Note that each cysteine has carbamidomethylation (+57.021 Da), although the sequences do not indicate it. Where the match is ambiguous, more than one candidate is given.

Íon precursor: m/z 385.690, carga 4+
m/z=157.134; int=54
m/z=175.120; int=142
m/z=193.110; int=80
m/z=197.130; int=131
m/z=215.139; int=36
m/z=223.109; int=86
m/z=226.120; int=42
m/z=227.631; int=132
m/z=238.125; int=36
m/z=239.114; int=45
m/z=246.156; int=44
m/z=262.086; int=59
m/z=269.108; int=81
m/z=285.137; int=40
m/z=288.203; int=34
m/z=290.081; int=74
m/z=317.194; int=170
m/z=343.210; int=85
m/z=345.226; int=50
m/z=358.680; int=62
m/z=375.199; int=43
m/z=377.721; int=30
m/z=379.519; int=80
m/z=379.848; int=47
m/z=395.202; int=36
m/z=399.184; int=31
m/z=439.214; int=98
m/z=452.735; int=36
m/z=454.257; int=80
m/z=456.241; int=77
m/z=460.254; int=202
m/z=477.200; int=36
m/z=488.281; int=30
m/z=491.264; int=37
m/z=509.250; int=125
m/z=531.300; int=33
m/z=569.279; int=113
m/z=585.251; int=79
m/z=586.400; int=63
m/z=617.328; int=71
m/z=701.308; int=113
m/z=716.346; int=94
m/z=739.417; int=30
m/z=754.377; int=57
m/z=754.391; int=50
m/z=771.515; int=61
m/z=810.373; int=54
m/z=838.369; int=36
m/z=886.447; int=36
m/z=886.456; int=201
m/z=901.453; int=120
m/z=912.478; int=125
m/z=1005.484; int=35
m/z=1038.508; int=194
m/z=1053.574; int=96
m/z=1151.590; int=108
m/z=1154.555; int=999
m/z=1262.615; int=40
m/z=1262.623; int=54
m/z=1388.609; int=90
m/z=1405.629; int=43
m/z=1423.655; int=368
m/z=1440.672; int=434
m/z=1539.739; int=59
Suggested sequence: VCEIHFHEINNK, very high, 99%
Molecular formula: C67H102N20O20S; Cleavages seen: 8 of 11; Observed mass: 1538.731 Da
Peak identities:
y(3) 375.199
y(4) 488.281
y(5) 617.328
y(6) 754.391
y(7) 901.453
y(8) 1038.508
y(9) 1151.590
y(11) 1440.672
y(10)-H2O 1262.623
y(11)-NH3 1423.655
p 1539.739

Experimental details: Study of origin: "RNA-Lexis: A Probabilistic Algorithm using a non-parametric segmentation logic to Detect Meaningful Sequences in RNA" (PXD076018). The sample derives from Homo sapiens. The digesting enzyme was trypsin. Tandem mass spectra were obtained on Orbitrap Exploris 480. Where isotope peaks gave a fragment's charge, it was converted to its singly charged m/z.